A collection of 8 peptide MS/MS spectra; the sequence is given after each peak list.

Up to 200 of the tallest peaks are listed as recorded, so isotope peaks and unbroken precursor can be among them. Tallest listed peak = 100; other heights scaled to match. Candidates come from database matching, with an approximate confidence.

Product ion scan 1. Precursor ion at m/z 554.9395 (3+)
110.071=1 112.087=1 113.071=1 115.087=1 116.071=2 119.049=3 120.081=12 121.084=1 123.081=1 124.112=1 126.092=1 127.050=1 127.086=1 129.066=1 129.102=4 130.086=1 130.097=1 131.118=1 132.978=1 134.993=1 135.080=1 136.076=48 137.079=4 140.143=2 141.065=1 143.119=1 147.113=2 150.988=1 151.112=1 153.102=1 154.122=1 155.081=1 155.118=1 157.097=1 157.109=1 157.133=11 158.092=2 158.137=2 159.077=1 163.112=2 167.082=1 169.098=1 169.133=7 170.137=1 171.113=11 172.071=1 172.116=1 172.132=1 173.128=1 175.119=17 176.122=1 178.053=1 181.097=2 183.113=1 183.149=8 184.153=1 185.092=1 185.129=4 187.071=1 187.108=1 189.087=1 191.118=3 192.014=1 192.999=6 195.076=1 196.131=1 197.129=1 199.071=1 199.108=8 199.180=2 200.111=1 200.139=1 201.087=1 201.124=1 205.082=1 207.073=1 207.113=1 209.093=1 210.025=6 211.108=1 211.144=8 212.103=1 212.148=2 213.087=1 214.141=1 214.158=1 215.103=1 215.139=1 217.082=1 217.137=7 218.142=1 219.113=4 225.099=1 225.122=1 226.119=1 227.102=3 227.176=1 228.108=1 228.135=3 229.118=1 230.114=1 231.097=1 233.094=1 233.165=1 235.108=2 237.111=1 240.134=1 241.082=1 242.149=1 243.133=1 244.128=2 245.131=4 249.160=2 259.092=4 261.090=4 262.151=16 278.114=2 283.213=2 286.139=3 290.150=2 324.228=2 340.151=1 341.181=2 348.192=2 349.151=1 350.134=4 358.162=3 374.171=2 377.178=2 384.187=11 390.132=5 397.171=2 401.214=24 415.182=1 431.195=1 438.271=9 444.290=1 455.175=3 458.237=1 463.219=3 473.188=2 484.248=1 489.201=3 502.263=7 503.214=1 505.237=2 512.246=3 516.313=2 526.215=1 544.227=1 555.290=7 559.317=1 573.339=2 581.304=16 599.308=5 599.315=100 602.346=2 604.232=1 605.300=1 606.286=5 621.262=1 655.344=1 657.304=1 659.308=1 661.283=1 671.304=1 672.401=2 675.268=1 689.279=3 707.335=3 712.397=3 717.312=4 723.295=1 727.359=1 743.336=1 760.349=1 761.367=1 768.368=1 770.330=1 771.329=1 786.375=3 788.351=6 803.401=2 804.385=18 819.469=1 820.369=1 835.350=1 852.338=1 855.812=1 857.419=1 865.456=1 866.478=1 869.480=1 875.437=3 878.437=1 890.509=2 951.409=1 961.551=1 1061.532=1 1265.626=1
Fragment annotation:
175.119 → y1 +R
401.214 → y3 +PE
502.263 → y4 +T
599.315 → y5 +P
712.397 → y6 +I
1061.532 → y9 +DAY
245.131 → b2 +LM
374.171 → b3 +E
503.214 → b4 +E
717.312 → b6 +VD
788.351 → b7 +A
951.409 → b8 +Y
157.109 → y1-H2O
158.092 → y1-NH3
384.187 → y3-NH3
484.248 → y4-H2O
581.304 → y5-H2O
348.192 → y6-NH3++
770.330 → b7-H2O
217.137 → a2
760.349 → a7
159.077 → internal DA-CO
171.113 → internal PT-CO
181.097 → internal PT-H2O
183.149 → internal IP-CO
187.071 → internal DA
187.108 → internal VD-CO
199.108 → internal PT
201.124 → internal EV-CO
207.113 → internal AY-CO
209.093 → internal PE-H2O
211.108 → internal EV-H2O
211.144 → internal IP
215.103 → internal VD
227.102 → internal PE
229.118 → internal EV
231.097 → internal EE-CO
233.094 → internal ME-CO
235.108 → internal AY
241.082 → internal EE-H2O
259.092 → internal EE
261.090 → internal ME
286.139 → internal VDA
340.151 → internal EEV-H2O
350.134 → internal DAY
358.162 → internal EEV
390.132 → internal MEE
415.182 → internal EVDA
463.219 → internal DAYI
473.188 → internal EEVD
489.201 → internal MEEV
112.087 → immonium R-NH3
136.076 → immonium Y
137.079 → immonium Y iso1
172.116 → internal PT-CO iso1
176.122 → y1 iso1
184.153 → internal IP-CO iso1
200.111 → internal PT iso1
212.148 → internal IP iso1
218.142 → a2 iso1
Proposed peptide: LMEEVDAYIPTPER
ID confidence: secure, 99%
Matched intensity: 59%
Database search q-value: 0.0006

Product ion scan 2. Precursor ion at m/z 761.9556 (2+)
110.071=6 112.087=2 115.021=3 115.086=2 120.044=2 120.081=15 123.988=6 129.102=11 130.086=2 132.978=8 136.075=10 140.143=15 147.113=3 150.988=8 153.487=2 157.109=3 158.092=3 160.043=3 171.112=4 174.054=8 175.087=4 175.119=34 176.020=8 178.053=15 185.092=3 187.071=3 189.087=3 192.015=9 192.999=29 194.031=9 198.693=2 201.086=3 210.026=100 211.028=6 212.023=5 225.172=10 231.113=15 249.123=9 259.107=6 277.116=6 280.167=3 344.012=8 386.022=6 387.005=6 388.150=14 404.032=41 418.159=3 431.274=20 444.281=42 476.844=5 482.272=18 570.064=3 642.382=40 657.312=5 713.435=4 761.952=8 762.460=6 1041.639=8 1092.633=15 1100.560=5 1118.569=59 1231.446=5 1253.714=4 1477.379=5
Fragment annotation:
175.119 → y1 +R
431.274 → y3 +QK
1041.639 → y9
1253.714 → y11 +PD
482.272 → b4
1092.633 → b10
157.109 → y1-H2O
158.092 → y1-NH3
761.952 → p++
112.087 → immonium R-NH3
762.460 → p++ iso1
Proposed peptide: RLPDAVVIIDQKR
ID confidence: probable, 90%
Matched intensity: 17%
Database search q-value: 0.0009

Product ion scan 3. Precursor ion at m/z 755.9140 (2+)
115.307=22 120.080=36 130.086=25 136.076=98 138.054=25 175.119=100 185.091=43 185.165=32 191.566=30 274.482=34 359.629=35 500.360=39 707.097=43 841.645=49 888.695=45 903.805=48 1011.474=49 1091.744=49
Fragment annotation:
175.119 → y1 +R
500.360 → y4 +LLV
185.091 → b2 +SP
1011.474 → b9
Proposed peptide: SPIDTERPDLLVR
ID confidence: probable, 90%
Matched intensity: 29%
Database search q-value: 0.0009

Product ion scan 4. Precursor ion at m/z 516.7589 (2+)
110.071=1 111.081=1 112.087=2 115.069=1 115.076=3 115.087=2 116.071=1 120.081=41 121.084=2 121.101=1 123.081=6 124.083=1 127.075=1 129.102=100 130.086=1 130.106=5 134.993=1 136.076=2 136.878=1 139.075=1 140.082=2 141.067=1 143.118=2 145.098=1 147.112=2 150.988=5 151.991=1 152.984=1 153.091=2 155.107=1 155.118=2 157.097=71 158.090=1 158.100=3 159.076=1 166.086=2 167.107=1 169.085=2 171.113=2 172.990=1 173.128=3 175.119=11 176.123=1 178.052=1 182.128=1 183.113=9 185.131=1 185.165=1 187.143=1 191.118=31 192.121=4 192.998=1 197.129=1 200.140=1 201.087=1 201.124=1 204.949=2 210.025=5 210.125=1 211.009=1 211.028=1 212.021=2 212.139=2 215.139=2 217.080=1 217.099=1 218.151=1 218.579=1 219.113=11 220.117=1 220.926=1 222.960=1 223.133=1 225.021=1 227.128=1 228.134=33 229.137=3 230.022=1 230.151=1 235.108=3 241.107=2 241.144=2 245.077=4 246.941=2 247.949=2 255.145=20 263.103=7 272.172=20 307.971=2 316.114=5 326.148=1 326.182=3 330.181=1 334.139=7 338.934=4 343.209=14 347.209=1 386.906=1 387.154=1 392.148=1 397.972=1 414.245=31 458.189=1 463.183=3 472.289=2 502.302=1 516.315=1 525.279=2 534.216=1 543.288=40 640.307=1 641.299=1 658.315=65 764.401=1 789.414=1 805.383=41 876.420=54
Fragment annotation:
175.119 → y1 +R
272.172 → y2 +P
343.209 → y3 +A
414.245 → y4 +A
543.288 → y5 +E
658.315 → y6 +D
805.383 → y7 +F
876.420 → y8 +A
157.097 → b2 +GV
228.134 → b3 +A
158.090 → y1-NH3
255.145 → y2-NH3
326.182 → y3-NH3
525.279 → y5-H2O
640.307 → y6-H2O
210.125 → b3-H2O
129.102 → a2
200.140 → a3
143.118 → internal VA-CO
171.113 → internal VA
191.118 → internal AF-CO
201.087 → internal EA
217.080 → internal DE-CO
219.113 → internal AF
235.108 → internal FD-CO
245.077 → internal DE
263.103 → internal FD
316.114 → internal DEA
334.139 → internal AFD
387.154 → internal DEAA
392.148 → internal FDE
463.183 → internal AFDE
112.087 → immonium R-NH3
120.081 → immonium F
121.084 → immonium F iso1
130.106 → a2 iso1
158.100 → b2 iso1
176.123 → y1 iso1
192.121 → internal AF-CO iso1
220.117 → internal AF iso1
229.137 → b3 iso1
Proposed peptide: GVAFDEAAPR
ID confidence: secure, 99%
Matched intensity: 86%
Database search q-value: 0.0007

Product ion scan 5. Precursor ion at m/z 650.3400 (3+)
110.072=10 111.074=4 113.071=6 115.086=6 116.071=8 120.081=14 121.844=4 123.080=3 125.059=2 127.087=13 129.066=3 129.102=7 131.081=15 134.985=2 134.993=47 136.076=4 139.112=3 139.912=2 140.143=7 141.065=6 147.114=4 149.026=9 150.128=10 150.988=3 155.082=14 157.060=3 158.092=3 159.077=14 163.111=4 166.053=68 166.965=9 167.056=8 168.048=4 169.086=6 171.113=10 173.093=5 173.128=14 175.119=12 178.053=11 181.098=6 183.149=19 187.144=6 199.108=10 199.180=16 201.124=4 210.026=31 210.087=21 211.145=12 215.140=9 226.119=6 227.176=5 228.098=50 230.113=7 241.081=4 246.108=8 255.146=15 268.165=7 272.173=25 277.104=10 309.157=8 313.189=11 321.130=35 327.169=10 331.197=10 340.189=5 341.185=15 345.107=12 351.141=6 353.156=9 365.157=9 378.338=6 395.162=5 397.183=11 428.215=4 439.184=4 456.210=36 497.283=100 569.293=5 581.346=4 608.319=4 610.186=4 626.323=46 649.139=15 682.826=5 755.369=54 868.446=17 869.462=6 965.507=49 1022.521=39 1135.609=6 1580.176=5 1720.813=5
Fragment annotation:
175.119 → y1 +R
272.173 → y2 +P
497.283 → y4 +PQ
626.323 → y5 +E
755.369 → y6 +E
868.446 → y7 +L
965.507 → y8 +P
1022.521 → y9 +G
1135.609 → y10 +L
159.077 → b2 +AS
246.108 → b3 +S
158.092 → y1-NH3
255.146 → y2-NH3
608.319 → y5-H2O
141.065 → b2-H2O
228.098 → b3-H2O
341.185 → b4-H2O
131.081 → a2
127.087 → internal GP-CO
155.082 → internal GP
171.113 → internal LG
173.128 → internal SL-CO
181.098 → internal PT-H2O
183.149 → internal LP-CO
199.108 → internal PT
201.124 → internal SL
211.145 → internal LP
226.119 → internal PQ
230.113 → internal TQ
268.165 → internal LGP
309.157 → internal PTQ-H2O
327.169 → internal PTQ
340.189 → internal PLE
428.215 → internal QELG
456.210 → internal PTQE
569.293 → internal PTQEL
Proposed peptide: ASSLPTQELGPLEEPQPR
ID confidence: secure, 99%
Matched intensity: 55%
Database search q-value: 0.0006

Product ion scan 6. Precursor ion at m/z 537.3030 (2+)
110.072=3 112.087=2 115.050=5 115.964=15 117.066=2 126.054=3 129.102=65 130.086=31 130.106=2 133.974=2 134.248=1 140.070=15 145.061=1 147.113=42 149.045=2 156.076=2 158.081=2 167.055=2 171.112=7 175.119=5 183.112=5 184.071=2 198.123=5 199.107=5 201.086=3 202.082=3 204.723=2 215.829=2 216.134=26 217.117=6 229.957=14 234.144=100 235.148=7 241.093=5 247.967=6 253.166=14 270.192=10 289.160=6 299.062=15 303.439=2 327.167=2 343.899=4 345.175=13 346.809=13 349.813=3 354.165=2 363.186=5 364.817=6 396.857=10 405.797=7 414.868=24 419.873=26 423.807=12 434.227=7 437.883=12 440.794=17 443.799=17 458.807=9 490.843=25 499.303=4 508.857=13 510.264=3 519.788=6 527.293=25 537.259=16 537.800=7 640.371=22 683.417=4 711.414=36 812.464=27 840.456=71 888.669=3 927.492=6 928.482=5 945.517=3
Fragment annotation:
147.113 → y1 +K
234.144 → y2 +S
363.186 → y3 +E
434.227 → y4 +A
270.192 → b2 +LR
527.293 → b4 +QE
640.371 → b5 +I
711.414 → b6 +A
840.456 → b7 +E
927.492 → b8 +S
129.102 → y1-H2O
130.086 → y1-NH3
216.134 → y2-H2O
217.117 → y2-NH3
345.175 → y3-H2O
253.166 → b2-NH3
510.264 → b4-NH3
683.417 → a6
812.464 → a7
201.086 → internal AE
112.087 → immonium R-NH3
130.106 → y1-H2O iso1
235.148 → y2 iso1
Proposed peptide: LRQEIAESK
ID confidence: secure, 99%
Matched intensity: 58%
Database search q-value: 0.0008

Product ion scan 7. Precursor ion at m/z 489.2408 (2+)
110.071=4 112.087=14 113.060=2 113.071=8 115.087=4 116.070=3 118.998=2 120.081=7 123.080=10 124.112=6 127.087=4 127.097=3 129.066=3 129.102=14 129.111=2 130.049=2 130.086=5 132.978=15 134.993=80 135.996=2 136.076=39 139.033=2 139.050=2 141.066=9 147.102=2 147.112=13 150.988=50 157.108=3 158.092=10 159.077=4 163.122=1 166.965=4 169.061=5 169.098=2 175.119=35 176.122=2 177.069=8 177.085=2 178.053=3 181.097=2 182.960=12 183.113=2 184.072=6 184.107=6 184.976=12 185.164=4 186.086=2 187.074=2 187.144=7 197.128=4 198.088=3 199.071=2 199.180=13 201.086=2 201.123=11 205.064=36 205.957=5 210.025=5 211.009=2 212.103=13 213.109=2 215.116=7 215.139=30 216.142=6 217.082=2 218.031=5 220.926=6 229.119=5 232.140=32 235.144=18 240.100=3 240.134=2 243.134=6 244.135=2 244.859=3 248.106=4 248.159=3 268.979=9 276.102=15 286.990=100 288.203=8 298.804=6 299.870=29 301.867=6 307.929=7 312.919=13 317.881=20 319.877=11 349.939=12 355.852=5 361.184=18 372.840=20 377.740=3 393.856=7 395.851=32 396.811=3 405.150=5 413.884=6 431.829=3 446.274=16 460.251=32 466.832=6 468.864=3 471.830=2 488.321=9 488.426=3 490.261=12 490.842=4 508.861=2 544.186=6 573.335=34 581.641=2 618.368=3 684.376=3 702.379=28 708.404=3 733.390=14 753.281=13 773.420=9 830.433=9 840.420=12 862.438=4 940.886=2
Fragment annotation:
175.119 → y1 +R
232.140 → y2 +G
361.184 → y3 +E
460.251 → y4 +V
573.335 → y5 +L
702.379 → y6 +E
773.420 → y7 +A
830.433 → y8 +G
205.064 → b2 +M[Oxidation]G
276.102 → b3 +A
405.150 → b4 +E
157.108 → y1-H2O
158.092 → y1-NH3
215.116 → y2-NH3
684.376 → y6-H2O
141.066 → b2-CH4SO
212.103 → b3-CH4SO
177.069 → a2
248.106 → a3
112.087 → immonium R-NH3
176.122 → y1 iso1
213.109 → b3-CH4SO iso1
Proposed peptide: M[Oxidation]GAELVEGR
ID confidence: secure, 99%
Matched intensity: 26%
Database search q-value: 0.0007

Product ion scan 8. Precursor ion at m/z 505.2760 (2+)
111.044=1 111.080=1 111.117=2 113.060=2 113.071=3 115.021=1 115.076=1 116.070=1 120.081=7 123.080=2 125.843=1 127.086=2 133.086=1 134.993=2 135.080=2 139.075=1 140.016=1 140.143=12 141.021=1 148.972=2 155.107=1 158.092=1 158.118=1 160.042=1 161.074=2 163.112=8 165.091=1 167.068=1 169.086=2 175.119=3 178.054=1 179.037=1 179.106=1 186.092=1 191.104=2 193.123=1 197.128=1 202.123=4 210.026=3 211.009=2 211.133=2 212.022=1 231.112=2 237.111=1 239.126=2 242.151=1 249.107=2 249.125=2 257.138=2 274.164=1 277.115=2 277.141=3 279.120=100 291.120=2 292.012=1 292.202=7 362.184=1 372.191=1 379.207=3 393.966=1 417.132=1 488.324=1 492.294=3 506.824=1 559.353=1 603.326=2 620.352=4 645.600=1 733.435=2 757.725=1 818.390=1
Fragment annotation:
175.119 → y1 +R
379.207 → y3 +GF
492.294 → y4 +L
620.352 → y5 +Q
733.435 → y6 +L
277.115 → b2 +EF
158.092 → y1-NH3
362.184 → y3-NH3
603.326 → y5-NH3
372.191 → b3-H2O
249.125 → a2
120.081 → immonium F
Proposed peptide: EFLQLGFR
ID confidence: probable, 90%
Matched intensity: 13%
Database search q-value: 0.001

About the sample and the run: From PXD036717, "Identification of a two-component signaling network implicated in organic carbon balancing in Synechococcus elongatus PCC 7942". Taxon: Synechococcus elongatus PCC 7942 = FACHB-805. The digest was prepared with trypsin. The instrument in this experiment was Q Exactive. Note that fragments of known charge are reported as if singly charged.